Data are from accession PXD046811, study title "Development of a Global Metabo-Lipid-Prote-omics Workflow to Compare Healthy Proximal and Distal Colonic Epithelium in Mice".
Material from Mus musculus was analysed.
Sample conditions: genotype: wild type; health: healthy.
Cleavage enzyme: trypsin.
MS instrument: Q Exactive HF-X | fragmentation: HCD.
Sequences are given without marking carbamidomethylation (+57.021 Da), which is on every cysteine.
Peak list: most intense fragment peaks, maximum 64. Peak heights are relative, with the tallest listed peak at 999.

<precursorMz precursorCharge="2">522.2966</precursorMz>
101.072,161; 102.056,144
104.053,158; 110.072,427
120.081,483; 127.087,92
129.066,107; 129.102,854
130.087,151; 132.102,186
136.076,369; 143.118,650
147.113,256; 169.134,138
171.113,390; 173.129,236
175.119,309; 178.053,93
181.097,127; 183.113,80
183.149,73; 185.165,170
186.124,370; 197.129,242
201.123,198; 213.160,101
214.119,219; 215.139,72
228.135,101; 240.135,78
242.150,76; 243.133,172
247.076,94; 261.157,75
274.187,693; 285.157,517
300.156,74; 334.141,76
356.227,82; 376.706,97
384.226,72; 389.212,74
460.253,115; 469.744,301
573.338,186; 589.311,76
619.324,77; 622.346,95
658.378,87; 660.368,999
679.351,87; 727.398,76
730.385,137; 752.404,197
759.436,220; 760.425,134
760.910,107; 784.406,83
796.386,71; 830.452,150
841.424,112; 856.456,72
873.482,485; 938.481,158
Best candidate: AVNVSLADVR - 99%
Mods: none; Chemical formula: C44H78N14O15; Monoisotopic mass: 1042.5771 Da; Precursor error: +1.5 ppm; Share of listed intensity explained: 39%; Bond coverage: 8 of 9; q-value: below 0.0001; Protein match: Pleckstrin homology domain containing, family A member 5 (Plekha5, E9Q6H8); Species: Mus musculus; Measured neutral mass: 1042.579 Da; Order not shown by the fragments: A1-V2
Peak identities: 143.118 (a2), 171.113 (b2), 175.119 (y1), 274.187 (y2), 285.157 (b3), 300.156 (internal LAD), 356.227 (a4), 384.226 (b4), 389.212 (y3), 460.253 (y4), 573.338 (y5), 660.368 (y6), 752.404 (b8-H2O), 759.436 (y7), 856.456 (y8-NH3), 873.482 (y8)